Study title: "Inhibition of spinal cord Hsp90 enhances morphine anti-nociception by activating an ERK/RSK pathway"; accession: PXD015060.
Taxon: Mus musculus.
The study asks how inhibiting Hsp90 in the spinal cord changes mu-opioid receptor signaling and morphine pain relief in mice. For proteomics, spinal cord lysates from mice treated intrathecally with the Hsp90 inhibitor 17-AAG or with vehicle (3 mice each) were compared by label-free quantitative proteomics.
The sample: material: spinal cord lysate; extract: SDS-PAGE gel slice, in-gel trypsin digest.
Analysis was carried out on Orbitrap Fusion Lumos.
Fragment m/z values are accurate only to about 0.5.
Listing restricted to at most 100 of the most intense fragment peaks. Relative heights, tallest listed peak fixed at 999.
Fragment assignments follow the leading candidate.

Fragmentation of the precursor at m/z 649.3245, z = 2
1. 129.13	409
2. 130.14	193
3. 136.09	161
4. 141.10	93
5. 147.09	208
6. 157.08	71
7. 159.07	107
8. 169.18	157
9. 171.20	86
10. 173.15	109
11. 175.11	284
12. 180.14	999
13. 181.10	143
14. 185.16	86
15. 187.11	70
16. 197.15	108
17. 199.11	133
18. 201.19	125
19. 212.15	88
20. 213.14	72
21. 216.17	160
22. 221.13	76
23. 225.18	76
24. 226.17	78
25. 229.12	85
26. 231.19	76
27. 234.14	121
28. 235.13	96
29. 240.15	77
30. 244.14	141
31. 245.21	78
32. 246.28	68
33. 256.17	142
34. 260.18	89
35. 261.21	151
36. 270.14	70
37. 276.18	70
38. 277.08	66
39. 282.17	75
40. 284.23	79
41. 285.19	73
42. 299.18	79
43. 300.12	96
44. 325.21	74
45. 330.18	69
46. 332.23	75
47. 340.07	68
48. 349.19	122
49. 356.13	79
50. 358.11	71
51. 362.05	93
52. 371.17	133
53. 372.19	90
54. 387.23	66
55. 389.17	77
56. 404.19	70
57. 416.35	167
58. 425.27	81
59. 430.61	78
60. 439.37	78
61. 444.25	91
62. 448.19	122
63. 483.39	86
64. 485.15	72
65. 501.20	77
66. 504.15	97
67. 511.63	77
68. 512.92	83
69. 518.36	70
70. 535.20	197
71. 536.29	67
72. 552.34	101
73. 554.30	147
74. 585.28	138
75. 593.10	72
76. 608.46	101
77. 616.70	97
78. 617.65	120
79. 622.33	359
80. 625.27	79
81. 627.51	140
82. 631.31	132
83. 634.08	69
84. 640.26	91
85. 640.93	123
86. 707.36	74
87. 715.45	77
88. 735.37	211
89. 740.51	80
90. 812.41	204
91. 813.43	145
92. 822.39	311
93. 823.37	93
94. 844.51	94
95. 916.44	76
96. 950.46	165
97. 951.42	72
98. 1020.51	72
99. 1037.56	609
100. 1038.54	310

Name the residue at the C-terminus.
That is arginine (R).

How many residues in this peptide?
12 residues.

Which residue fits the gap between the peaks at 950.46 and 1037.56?
The difference is 87.10, which corresponds to serine (S), residue mass 87.03.

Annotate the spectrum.
y1 175.11, y3 349.19, y4 448.19, y6 622.33, y7 735.37, y8 822.39, y9 950.46, y10 1037.56, b2 261.21, y1-H2O 157.08, y2-H2O 244.14, y3-NH3 332.23, y10-NH3 1020.51, b3-H2O 330.18, y5 or a5 535.20, precursor-H2O^2 640.26, y8 M+1 823.37, y9 M+1 951.42, y10 M+1 1038.54

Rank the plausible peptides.
LM[+15.9949]SQSLSSVSSR
Confidence in the match: 99%

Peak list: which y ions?
y1, y3, y4, y6, y7, y8, y9 and y10.

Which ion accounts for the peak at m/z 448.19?
What appears at m/z 448.19 is y4, namely the last 4 residues (VSSR), charge 1+.

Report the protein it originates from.
RB1-inducible coiled-coil protein 1 (Rb1cc1, Q9ESK9), residues 1474 to 1485.

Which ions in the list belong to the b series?
b2.